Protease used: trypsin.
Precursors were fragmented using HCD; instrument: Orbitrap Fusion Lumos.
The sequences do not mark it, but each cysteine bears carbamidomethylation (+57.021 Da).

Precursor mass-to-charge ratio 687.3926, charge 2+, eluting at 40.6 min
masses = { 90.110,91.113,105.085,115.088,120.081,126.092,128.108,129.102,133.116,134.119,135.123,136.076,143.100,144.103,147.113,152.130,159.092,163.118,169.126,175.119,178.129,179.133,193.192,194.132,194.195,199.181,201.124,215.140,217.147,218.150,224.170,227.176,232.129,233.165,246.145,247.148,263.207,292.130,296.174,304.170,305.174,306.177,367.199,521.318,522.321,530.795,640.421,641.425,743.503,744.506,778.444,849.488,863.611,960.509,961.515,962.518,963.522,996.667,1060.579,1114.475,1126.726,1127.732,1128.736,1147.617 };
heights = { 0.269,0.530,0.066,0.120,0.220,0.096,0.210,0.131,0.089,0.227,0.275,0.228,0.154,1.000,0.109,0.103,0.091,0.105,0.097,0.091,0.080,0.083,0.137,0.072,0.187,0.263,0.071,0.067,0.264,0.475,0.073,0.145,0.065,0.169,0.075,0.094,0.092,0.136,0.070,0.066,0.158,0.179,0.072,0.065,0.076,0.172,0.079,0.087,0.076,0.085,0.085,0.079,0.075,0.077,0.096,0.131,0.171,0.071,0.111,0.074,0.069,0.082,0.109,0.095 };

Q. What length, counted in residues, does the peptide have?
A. The peptide has 13 residues.

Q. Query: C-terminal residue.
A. The residue is lysine (K).

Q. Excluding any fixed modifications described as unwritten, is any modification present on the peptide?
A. No, nothing to report.

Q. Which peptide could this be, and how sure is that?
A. LLSPNAQLAVGYK - confident, 99%

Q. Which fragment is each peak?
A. a2 at 199.181, imm. Y at 136.076, y10++ at 530.795, y9 at 963.522, b2 at 227.176, y1-H2O at 129.102, y10 at 1060.579, y1 at 147.113, y11 at 1147.617, y7 at 778.444, y8 at 849.488, y3 at 367.199

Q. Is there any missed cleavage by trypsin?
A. Missed sites: 0.

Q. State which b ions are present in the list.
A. b2.

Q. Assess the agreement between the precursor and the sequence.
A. A theoretical m/z of 687.3930 puts the error at -0.6 ppm.